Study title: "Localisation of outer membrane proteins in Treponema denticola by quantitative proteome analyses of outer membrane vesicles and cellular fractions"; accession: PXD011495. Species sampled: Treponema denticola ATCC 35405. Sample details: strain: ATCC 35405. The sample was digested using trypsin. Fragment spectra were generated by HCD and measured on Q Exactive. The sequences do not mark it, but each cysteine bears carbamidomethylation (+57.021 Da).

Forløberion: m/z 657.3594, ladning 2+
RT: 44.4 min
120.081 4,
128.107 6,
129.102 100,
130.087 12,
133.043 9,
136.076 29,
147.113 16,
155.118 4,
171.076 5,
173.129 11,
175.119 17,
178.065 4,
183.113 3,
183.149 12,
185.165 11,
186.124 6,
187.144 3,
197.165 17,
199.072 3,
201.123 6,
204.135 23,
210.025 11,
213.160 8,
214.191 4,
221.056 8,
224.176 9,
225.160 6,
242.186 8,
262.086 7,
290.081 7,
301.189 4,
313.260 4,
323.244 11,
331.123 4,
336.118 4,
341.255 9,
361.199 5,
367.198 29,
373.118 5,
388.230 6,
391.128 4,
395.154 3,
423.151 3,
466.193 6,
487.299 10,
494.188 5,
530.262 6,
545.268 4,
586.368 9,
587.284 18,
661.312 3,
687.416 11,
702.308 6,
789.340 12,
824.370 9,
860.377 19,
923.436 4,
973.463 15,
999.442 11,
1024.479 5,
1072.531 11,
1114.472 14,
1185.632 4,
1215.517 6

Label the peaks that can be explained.
147.113 y1; 204.135 y2; 367.198 y3; 530.262 y4; 587.284 y5; 702.308 y6; 789.340 y7; 860.377 y8; 973.463 y9; 1072.531 y10; 242.186 b2; 341.255 b3; 129.102 y1-H2O; 130.087 y1-NH3; 186.124 y2-H2O; 224.176 b2-H2O; 225.160 b2-NH3; 323.244 b3-H2O; 214.191 a2; 313.260 a3; 331.123 int. ASDG; 336.118 int. DGY; 423.151 int. SDGY; 136.076 Y immonium

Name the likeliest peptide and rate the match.
KLVIASDGYYGK, probability 0.99

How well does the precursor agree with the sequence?
The m/z should be 657.3586 in theory, so the error is +1.2 ppm.

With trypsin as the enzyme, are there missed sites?
1 missed, following K1.